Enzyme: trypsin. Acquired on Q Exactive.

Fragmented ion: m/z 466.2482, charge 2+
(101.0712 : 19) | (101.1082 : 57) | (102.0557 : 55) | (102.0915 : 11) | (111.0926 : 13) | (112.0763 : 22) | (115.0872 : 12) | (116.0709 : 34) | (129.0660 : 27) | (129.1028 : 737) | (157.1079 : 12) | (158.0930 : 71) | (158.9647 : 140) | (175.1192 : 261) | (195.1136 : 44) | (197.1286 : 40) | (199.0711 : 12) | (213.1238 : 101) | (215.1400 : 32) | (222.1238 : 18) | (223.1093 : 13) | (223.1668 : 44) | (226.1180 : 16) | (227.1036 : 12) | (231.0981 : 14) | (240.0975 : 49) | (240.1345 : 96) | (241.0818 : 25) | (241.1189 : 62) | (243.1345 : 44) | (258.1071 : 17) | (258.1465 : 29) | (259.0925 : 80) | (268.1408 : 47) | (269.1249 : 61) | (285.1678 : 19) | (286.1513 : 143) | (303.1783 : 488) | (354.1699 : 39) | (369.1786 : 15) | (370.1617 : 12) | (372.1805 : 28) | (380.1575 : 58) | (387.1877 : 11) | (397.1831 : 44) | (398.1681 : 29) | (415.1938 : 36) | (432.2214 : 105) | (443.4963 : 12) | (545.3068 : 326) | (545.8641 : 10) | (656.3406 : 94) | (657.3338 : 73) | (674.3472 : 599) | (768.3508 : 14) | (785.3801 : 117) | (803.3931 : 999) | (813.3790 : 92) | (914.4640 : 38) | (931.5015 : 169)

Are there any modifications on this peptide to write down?
The answer is no.

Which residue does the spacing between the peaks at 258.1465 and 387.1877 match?
The residue matching the gap of 129.0412 is glutamate (E), residue mass 129.0426.

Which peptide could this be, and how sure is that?
KEEIEQR
Estimated probability: 0.99

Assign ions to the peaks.
803.3931 → y(6)
674.3472 → y(5)
303.1783 → y(2)
545.3068 → y(4)
175.1192 → y(1)
286.1513 → y(2)-NH3
785.3801 → y(6)-H2O
432.2214 → y(3)
240.1345 → b(2)-H2O
656.3406 → y(5)-H2O
259.0925 → internal EE
158.0930 → y(1)-NH3
241.1189 → b(2)-NH3
101.1082 → a(1)
102.0557 → immonium E
240.0975 → internal EQ-H2O
243.1345 → internal EI
354.1699 → internal EEI-H2O
415.1938 → y(3)-NH3
215.1400 → internal EI-CO
258.1465 → b(2)
372.1805 → internal EEI
241.0818 → internal EE-H2O
285.1678 → y(2)-H2O
101.0712 → immonium Q
258.1071 → internal EQ
369.1786 → b(3)-H2O
231.0981 → internal EE-CO
370.1617 → b(3)-NH3
157.1079 → y(1)-H2O
387.1877 → b(3)

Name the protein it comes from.
Large ribosomal subunit protein bL9 (rplI, A0AA87NP64, Treponema medium), residues 51 to 57.